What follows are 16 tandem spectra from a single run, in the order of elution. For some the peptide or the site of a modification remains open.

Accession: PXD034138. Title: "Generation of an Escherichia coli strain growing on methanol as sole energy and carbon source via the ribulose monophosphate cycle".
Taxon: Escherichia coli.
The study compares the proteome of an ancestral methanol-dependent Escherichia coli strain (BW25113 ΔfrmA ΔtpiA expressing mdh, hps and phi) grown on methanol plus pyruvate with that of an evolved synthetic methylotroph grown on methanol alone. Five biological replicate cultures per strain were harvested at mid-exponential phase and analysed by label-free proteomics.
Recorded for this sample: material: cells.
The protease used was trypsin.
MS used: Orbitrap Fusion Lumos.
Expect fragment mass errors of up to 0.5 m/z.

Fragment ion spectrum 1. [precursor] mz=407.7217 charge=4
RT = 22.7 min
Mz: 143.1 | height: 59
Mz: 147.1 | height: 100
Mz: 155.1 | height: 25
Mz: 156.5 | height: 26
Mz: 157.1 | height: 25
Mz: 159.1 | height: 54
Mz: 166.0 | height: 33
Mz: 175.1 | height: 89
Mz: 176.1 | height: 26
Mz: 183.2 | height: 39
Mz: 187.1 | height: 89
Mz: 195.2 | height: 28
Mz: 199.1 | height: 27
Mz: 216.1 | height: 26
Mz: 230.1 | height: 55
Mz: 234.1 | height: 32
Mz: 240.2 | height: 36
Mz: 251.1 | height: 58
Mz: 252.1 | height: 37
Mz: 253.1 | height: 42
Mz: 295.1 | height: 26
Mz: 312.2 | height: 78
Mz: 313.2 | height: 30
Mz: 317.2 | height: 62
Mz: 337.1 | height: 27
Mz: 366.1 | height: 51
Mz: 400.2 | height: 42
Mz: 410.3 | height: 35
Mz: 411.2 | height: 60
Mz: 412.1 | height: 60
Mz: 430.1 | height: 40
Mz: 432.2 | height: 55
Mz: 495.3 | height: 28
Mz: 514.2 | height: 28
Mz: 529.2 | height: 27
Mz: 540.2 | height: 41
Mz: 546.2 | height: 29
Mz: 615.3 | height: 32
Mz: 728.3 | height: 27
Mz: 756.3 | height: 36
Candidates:
1) ATKEPIKNEANN(deam)GLK - 95%
PTMs: deamidation on N12
Elemental formula: C69H118N20O25
Monoisotopic mass: 1626.8577 Da
Labelled peaks:
mz,ion
147.1,y1
155.1,b2-H2O
216.1,b4++
295.1,b8+++
317.2,y3
430.1,b4
432.2,y4
495.3,y9++
529.2,y5-NH3
546.2,y5
728.3,y13++ or y7-H2O

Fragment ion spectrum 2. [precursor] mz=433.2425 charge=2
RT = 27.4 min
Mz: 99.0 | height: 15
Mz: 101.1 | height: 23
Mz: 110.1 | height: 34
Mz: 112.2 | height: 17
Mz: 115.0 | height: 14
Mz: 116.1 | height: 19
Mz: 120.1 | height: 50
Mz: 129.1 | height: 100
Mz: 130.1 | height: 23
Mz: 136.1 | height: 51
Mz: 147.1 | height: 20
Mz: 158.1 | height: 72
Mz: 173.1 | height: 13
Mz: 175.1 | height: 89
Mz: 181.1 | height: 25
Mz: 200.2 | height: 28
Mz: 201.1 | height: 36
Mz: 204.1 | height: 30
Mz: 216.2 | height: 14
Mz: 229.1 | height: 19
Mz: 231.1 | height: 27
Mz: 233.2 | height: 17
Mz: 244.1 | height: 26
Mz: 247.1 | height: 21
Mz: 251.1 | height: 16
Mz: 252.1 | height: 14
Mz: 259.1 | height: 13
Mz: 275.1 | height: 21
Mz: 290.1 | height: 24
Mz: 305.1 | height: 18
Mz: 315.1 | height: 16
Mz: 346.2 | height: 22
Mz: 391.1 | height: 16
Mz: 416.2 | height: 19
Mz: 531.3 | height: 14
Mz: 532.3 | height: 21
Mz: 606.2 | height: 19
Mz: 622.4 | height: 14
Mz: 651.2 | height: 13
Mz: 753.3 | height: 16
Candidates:
1) AGDYIAKK - 98%
PTMs: none
Elemental formula: C39H64N10O12
Monoisotopic mass: 864.4705 Da
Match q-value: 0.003
Labelled peaks:
mz,ion
101.1,a2
129.1,b2
136.1,Imm-Y
147.1,y1
216.2,a3
244.1,b3
275.1,y2
346.2,y3
622.4,y5

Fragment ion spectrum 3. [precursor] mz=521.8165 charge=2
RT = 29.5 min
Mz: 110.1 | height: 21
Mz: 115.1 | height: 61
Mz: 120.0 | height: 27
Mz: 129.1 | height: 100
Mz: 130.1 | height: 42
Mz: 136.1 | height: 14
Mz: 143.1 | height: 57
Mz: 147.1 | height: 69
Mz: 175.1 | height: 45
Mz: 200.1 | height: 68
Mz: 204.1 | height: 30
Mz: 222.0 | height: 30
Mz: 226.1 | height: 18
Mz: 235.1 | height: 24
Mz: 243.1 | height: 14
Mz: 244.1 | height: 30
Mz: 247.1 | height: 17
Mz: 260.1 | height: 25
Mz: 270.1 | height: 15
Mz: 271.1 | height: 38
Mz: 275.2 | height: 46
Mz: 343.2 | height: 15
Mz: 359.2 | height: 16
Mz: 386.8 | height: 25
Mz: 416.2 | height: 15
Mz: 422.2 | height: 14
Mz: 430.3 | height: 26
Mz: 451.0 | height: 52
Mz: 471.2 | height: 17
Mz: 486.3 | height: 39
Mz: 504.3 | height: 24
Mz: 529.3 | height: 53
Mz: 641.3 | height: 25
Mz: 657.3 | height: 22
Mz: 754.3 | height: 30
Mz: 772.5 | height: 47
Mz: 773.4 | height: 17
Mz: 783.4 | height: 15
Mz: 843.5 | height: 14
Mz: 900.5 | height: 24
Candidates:
1) AAGAN(deam)KVAVIK - 99%
PTMs: deamidation on N5
Elemental formula: C46H83N13O14
Monoisotopic mass: 1041.6182 Da
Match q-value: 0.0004
Labelled peaks:
mz,ion
115.1,a2
129.1,y1-H2O
143.1,b2
147.1,y1
200.1,b3
243.1,a4
260.1,y2
271.1,b4
359.2,y3
386.8,y7++
422.2,y8++
430.3,y4
451.0,y9++
486.3,y10++
529.3,y5
657.3,y6
772.5,y7
773.4,y7 iso1
783.4,b9
843.5,y8
900.5,y9

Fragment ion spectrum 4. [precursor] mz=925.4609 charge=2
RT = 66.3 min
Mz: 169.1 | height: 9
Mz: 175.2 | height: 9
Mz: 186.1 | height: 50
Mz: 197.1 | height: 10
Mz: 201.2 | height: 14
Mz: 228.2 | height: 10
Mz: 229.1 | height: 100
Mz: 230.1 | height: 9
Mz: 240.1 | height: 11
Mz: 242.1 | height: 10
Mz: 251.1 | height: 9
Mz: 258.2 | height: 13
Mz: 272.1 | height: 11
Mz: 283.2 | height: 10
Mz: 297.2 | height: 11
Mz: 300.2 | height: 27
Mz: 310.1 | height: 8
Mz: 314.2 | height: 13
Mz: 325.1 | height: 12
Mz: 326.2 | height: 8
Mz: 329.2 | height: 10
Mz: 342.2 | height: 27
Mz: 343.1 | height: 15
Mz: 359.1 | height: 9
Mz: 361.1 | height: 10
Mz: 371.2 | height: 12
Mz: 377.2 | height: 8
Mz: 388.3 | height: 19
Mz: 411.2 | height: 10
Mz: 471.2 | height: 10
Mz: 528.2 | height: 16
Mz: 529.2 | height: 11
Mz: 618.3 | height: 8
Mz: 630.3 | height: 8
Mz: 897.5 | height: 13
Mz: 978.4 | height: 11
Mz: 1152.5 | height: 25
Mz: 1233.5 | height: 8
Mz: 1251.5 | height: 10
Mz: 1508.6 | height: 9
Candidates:
1) (carb)-GQIEGAVSSSDASTEKLK - 80%
Labelled peaks:
mz,ion
201.2,a2
229.1,b2
242.1,y2-H2O
314.2,a3
325.1,b3-NH3
342.2,b3
371.2,y3-NH3
388.3,y3
471.2,b4
528.2,b5
618.3,y5
978.4,y9
1152.5,y11
1233.5,y12-H2O
1251.5,y12
1508.6,y15

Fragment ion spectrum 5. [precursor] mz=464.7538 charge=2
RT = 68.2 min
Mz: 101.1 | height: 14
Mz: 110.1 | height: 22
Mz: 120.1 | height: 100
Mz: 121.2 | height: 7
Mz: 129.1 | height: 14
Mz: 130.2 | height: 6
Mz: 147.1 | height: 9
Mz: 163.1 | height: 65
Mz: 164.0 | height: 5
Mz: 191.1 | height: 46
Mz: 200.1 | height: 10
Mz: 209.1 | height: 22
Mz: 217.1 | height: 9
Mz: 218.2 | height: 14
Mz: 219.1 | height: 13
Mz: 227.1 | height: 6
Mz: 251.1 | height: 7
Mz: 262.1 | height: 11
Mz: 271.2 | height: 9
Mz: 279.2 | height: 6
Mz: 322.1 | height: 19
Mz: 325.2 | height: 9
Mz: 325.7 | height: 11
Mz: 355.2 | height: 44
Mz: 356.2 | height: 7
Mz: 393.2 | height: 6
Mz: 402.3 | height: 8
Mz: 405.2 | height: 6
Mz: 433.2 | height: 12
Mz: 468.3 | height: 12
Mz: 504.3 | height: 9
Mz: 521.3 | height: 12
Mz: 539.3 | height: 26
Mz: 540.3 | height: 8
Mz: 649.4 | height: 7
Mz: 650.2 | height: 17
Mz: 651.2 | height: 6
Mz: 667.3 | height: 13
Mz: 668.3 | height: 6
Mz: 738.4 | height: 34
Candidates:
1) (carb)-FAQAIHAK - 85%
PTMs: carbamylation on the N-terminus
Elemental formula: C42H65N13O11
Monoisotopic mass: 927.4927 Da
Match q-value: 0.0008
Labelled peaks:
mz,ion
110.1,Imm-H
120.1,Imm-F
129.1,y1-H2O
147.1,y1
163.1,a1
191.1,b1
200.1,y2-H2O
218.2,y2
262.1,b2
355.2,y3
356.2,y3 iso1
433.2,a4
468.3,y4
521.3,y5-H2O
539.3,y5
540.3,y5 iso1
649.4,y6-H2O
667.3,y6
668.3,y6 iso1
738.4,y7

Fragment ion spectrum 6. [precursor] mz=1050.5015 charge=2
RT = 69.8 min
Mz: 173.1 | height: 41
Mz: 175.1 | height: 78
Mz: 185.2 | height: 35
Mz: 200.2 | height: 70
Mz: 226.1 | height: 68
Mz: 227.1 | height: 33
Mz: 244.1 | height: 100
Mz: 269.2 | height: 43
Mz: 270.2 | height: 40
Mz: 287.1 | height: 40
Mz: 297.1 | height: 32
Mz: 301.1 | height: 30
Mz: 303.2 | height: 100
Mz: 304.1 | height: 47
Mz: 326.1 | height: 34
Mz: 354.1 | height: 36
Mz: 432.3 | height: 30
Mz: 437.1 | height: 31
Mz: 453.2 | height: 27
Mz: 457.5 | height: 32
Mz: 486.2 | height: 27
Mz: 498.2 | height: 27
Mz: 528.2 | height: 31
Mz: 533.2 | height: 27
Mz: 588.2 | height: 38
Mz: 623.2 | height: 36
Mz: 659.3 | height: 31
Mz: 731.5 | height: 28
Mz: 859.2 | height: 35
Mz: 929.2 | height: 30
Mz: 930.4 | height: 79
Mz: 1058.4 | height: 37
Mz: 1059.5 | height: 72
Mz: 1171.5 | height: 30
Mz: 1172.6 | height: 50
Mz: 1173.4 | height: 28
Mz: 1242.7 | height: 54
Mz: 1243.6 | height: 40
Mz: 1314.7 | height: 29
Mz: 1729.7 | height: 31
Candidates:
1) AATAGNGNEAAIEAQ(deam)AAGVEQR - 50%
Labelled peaks:
mz,ion
175.1,y1
226.1,b3-H2O
244.1,b3
287.1,a4
297.1,b4-H2O
303.2,y2
354.1,b5-H2O
432.3,y3
486.2,b6
588.2,y5
659.3,y6
859.2,y8
929.2,y19++
930.4,y9
1059.5,y10
1172.6,y11
1173.4,y11 iso1
1243.6,y12
1314.7,y13

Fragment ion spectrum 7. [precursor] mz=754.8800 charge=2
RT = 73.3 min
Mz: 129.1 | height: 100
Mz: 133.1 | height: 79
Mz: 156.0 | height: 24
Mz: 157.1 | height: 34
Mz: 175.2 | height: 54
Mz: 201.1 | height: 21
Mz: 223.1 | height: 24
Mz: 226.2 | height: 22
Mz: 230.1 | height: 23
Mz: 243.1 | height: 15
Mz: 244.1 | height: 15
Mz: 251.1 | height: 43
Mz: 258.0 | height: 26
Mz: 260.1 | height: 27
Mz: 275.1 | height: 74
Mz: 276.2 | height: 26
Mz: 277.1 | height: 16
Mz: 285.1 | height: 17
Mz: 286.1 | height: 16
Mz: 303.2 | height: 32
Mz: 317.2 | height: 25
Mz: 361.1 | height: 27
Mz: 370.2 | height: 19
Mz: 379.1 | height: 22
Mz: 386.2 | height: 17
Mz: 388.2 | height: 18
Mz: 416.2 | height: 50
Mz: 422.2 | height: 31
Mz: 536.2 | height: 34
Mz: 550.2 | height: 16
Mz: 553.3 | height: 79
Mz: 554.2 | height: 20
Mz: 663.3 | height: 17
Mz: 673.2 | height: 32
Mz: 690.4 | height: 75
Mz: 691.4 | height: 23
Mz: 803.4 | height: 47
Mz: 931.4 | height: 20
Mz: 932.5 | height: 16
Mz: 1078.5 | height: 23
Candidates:
1) GVC(cam)NFQIHHLQR - 99%
PTMs: carbamidomethylation on C3
Elemental formula: C65H101N23O17S
Monoisotopic mass: 1507.7467 Da
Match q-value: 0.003
Labelled peaks:
mz,ion
129.1,a2
157.1,b2
175.2,y1
285.1,y2-H2O
303.2,y2
317.2,b3
416.2,y3
536.2,y4-NH3
550.2,a5
553.3,y4
554.2,y4 iso1
690.4,y5
691.4,y5 iso1
803.4,y6
931.4,y7
1078.5,y8

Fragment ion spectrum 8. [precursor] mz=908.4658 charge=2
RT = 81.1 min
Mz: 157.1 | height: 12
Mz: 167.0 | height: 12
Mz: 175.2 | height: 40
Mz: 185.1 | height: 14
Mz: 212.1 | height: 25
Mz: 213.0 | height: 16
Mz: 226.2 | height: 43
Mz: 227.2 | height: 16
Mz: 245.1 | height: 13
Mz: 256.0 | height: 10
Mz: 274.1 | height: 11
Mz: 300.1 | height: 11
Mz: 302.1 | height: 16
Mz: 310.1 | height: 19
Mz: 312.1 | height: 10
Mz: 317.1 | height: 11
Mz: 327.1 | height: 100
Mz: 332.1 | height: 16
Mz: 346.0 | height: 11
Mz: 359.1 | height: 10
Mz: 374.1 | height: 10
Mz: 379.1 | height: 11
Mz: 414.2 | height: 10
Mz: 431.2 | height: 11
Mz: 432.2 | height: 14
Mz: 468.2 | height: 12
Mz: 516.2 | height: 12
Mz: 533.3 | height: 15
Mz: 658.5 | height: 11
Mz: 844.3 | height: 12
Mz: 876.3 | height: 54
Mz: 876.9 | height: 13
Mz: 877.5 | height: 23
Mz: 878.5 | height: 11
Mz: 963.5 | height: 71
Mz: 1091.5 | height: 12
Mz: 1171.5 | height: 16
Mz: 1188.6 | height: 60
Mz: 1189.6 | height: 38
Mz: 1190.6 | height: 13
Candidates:
1) N(deam)SVPNDPKSPFVTSGIR - 95%
PTMs: deamidation on N1
Elemental formula: C79H126N22O27
Monoisotopic mass: 1814.9163 Da
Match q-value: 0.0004
Labelled peaks:
mz,ion
157.1,y1-H2O
175.2,y1
185.1,b2-H2O
274.1,a3
302.1,b3
327.1,y3-H2O
414.2,y4-H2O
432.2,y4
516.2,y5-NH3
533.3,y5
876.3,y8
963.5,y9
1091.5,y10
1171.5,y11-NH3
1188.6,y11
1189.6,y11 iso1

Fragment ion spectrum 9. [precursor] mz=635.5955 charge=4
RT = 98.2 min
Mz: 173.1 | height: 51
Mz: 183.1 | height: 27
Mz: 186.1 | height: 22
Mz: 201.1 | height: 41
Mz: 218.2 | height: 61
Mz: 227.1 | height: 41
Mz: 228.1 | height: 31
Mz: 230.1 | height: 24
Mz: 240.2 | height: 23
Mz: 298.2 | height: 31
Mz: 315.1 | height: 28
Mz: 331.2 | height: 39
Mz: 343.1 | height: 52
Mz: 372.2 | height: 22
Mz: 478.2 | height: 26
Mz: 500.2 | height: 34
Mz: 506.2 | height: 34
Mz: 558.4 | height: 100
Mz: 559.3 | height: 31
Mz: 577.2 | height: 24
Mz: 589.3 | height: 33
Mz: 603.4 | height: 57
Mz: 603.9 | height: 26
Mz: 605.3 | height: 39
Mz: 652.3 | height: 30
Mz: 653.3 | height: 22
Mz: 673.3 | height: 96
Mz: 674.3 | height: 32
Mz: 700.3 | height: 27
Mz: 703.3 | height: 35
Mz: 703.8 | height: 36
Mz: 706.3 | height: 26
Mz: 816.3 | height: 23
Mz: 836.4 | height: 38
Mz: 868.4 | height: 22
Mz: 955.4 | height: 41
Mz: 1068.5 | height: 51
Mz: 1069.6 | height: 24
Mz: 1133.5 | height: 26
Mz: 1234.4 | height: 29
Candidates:
1) LSGASGKVPSAIHVTPEAYDGGLLAK selected as M+1 - 99%
PTMs: none
Elemental formula: C113H184N30O36
Monoisotopic mass: 2537.3490 Da
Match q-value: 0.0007
Labelled peaks:
mz,ion
173.1,a2
183.1,b2-H2O
201.1,b2
218.2,y2
230.1,a3
240.2,b3-H2O
331.2,y3
478.2,b11++
558.4,y6
559.3,y6 iso1
603.4,b13++
673.3,y7
674.3,y7 iso1
700.3,b8
703.8,b15++
816.3,b17++
836.4,y8
955.4,b11
1068.5,b12
1069.6,b12 iso1
1133.5,y11
1234.4,y12

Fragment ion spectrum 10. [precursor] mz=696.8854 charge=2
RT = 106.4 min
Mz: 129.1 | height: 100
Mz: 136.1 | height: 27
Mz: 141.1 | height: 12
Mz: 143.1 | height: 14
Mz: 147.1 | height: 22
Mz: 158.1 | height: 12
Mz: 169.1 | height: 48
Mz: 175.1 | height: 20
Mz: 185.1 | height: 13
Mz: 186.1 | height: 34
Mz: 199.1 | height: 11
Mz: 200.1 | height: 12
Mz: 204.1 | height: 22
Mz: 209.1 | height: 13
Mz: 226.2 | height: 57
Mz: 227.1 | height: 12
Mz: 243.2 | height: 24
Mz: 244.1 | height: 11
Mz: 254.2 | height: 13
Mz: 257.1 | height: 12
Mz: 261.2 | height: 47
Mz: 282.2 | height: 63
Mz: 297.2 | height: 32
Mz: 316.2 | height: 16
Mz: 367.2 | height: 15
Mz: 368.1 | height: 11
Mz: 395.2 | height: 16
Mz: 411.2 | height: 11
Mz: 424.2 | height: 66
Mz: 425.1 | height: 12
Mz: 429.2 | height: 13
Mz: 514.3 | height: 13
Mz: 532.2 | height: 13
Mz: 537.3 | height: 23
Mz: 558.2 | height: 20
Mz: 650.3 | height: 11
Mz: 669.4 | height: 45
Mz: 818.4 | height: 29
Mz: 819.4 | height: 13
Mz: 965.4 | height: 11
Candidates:
1) (carb)-AANKFPAIIYGGK - 40%
Labelled peaks:
mz,ion
129.1,y1-H2O
136.1,Imm-Y
147.1,y1
158.1,a2
186.1,b2
204.1,y2
243.2,y3-H2O
261.2,y3
282.2,b3-H2O
411.2,b4-NH3
424.2,y4
425.1,y4 iso1
537.3,y5
558.2,b5-NH3
650.3,y6
818.4,y8
819.4,y8 iso1
965.4,y9

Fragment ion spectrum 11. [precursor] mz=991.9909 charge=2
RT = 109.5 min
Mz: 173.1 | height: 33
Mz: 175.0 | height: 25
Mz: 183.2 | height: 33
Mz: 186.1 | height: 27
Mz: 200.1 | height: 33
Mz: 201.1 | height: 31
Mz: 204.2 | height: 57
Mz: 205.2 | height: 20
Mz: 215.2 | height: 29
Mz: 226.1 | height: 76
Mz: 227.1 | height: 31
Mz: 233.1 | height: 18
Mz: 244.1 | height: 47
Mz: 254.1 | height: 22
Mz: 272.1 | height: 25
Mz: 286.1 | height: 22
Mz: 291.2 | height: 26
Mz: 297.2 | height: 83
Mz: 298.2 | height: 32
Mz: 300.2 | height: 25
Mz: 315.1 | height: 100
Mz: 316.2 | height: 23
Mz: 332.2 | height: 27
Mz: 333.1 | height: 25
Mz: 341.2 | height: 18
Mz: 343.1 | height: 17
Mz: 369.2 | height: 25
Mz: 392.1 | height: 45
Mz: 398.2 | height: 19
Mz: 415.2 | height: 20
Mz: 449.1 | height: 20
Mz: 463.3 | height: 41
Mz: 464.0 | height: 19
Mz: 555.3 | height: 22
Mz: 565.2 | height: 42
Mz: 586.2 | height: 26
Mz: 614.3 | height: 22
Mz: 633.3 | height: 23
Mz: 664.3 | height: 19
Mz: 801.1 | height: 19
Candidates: unassigned

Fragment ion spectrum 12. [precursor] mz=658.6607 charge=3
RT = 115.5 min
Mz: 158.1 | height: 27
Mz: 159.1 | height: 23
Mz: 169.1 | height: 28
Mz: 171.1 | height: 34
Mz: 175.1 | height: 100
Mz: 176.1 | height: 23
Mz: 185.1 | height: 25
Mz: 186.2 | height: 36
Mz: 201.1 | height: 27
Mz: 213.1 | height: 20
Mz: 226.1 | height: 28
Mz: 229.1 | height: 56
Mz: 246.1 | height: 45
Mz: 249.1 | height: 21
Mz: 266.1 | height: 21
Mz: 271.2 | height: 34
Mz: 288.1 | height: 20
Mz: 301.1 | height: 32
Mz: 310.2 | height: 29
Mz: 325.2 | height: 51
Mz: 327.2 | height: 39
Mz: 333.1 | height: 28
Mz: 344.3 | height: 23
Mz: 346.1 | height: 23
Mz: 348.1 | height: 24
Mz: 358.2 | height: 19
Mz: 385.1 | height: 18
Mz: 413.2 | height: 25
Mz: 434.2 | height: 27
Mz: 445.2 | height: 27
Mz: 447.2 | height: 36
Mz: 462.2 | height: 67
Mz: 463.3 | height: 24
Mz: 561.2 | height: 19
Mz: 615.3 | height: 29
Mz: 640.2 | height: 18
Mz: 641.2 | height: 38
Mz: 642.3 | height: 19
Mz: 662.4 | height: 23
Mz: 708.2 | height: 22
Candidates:
1) PVQHPMYIDGQFVTWR - 80%
Labelled peaks:
mz,ion
158.1,y1-NH3
169.1,a2
175.1,y1
325.2,b3
445.2,b4-NH3 or y3-NH3
447.2,y7++
462.2,y3 or b4
561.2,y4 or y9++
708.2,y5 or y11++

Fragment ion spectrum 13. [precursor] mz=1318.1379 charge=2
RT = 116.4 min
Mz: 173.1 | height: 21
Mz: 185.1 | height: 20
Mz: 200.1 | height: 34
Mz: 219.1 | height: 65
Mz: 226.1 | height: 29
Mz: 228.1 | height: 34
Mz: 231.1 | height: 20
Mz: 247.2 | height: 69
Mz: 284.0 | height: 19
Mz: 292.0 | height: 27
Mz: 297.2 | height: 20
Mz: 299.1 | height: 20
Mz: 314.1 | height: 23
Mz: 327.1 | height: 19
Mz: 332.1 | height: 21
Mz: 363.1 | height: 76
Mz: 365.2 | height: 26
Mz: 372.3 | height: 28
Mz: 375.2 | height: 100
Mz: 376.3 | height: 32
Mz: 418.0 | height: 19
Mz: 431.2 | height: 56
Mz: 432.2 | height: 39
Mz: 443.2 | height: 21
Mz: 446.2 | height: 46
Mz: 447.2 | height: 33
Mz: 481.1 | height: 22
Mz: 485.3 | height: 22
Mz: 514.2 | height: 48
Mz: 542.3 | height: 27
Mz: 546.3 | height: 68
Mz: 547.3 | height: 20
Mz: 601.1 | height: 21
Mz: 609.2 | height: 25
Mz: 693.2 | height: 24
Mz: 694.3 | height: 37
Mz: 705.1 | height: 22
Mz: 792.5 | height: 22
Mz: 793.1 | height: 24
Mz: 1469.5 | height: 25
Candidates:
1) FVQAYQSDEVYEAANKVFN(deam)GGAVK - 90%
PTMs: deamidation on N19
Elemental formula: C119H175N29O39
Monoisotopic mass: 2634.2602 Da
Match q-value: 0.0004
Labelled peaks:
mz,ion
219.1,a2
228.1,y2-H2O
247.2,b2
299.1,y3-H2O
375.2,b3
376.3,b3 iso1
418.0,a4
431.2,y5
446.2,b4
546.3,y6
547.3,y6 iso1
609.2,b5
693.2,y7
792.5,y8

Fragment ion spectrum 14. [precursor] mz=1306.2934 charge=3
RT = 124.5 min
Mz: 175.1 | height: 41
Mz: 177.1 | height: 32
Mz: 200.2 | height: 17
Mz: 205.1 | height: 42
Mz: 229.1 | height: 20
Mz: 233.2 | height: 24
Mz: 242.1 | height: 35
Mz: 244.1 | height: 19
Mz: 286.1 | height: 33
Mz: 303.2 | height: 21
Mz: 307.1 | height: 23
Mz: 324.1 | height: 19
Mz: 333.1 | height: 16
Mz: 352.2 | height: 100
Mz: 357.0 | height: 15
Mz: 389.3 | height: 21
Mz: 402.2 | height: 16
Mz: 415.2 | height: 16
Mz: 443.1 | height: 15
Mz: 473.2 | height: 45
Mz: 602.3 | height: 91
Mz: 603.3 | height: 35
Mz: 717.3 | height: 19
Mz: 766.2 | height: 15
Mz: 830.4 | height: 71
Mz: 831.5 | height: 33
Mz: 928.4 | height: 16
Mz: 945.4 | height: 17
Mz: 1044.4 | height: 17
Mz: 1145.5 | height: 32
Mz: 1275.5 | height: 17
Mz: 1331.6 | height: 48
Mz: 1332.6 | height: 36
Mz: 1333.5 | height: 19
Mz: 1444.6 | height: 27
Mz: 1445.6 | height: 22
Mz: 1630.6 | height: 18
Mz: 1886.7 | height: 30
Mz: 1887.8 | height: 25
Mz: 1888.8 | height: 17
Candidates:
1) GFFLQVEGASIDKQDHAANPC(cam)GQIGETVDLDEAVQR selected as M+2 - 85%
PTMs: carbamidomethylation on C21
Elemental formula: C167H260N48O59S
Monoisotopic mass: 3913.8541 Da
Labelled peaks:
mz,ion
175.1,y1
177.1,a2
205.1,b2
233.2,b4++
286.1,y2-NH3
303.2,y2
324.1,a3
352.2,b3
402.2,y3
473.2,y4
602.3,y5
603.3,y5 iso1
717.3,y6
830.4,y7
831.5,y7 iso1
928.4,y8-NH3
945.4,y8
1044.4,y9
1145.5,y10
1331.6,y12
1332.6,y12 iso1
1444.6,y13
1445.6,y13 iso1
1886.7,y17
1887.8,y17 iso1

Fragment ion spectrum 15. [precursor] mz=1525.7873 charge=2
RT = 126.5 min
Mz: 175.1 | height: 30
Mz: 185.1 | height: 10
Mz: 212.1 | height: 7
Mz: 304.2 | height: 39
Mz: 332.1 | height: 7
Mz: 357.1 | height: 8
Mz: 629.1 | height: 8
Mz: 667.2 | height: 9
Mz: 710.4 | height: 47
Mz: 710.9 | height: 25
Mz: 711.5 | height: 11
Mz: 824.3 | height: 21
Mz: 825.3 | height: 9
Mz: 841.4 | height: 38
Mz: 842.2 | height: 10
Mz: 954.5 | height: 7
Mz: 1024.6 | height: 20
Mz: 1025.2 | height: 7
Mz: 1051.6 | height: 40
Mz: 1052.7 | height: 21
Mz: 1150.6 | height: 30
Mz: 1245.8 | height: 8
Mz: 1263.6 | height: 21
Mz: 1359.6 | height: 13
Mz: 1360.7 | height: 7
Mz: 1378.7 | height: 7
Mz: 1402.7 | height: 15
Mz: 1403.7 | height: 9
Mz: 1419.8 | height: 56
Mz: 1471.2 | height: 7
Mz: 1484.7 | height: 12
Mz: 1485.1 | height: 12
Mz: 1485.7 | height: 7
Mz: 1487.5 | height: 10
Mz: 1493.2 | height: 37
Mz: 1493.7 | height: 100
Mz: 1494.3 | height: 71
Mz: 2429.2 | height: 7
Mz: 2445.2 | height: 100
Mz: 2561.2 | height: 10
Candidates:
1) AIM(ox)ASDLGLNPNSAGSDIRVPLPPLTEER selected as M+1 - 90%
PTMs: oxidation on M3
Elemental formula: C130H217N37O45S
Monoisotopic mass: 3048.5550 Da
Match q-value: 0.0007
Labelled peaks:
mz,ion
175.1,y1
185.1,b2
304.2,y2 or a3
332.1,b3
824.3,y7-NH3
825.3,y7-NH3 iso1
841.4,y7
842.2,y7 iso1
954.5,y8
1024.6,y19++
1051.6,y9
1052.7,y9 iso1
1150.6,y10
1359.6,y26++
1402.7,y12-NH3
1403.7,y12-NH3 iso1
1419.8,y12
2445.2,y23

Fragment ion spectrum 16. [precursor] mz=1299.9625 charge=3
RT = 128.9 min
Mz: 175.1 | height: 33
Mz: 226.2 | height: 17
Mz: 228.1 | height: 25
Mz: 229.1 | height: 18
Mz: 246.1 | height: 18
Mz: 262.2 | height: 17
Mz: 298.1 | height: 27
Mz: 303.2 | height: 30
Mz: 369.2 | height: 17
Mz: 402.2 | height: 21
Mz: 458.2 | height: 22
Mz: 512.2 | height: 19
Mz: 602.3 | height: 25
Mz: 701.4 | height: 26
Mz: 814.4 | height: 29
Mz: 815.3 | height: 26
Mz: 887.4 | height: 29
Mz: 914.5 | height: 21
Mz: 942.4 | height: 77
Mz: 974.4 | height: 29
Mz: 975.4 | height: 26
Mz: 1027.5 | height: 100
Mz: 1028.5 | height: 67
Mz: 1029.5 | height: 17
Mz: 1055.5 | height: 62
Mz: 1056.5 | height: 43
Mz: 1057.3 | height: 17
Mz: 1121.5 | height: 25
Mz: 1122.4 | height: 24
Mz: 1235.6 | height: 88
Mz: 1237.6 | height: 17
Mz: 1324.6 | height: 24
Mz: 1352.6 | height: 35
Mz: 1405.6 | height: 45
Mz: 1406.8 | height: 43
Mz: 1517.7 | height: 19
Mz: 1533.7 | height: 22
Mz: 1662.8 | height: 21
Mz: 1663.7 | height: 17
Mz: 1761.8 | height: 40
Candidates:
1) LRANETEQLPAEC(cam)YGEC(cam)IVEQGINFSGEVSLVGAR selected as M+2 - 99%
PTMs: carbamidomethylation on C13 and carbamidomethylation on C17
Elemental formula: C165H263N47O58S2
Monoisotopic mass: 3894.8517 Da
Labelled peaks:
mz,ion
175.1,y1
228.1,y2-H2O or b4++
246.1,y2
303.2,y3
402.2,y4
602.3,y6
701.4,y7
814.4,b7
887.4,y9
914.5,a8
942.4,b8
974.4,y10
1027.5,a9
1055.5,b9
1056.5,b9 iso1
1121.5,y11
1235.6,y12
1324.6,a12
1352.6,b12
1405.6,y14
1406.8,y14 iso1
1533.7,y15
1662.8,y16
1663.7,y16 iso1
1761.8,y17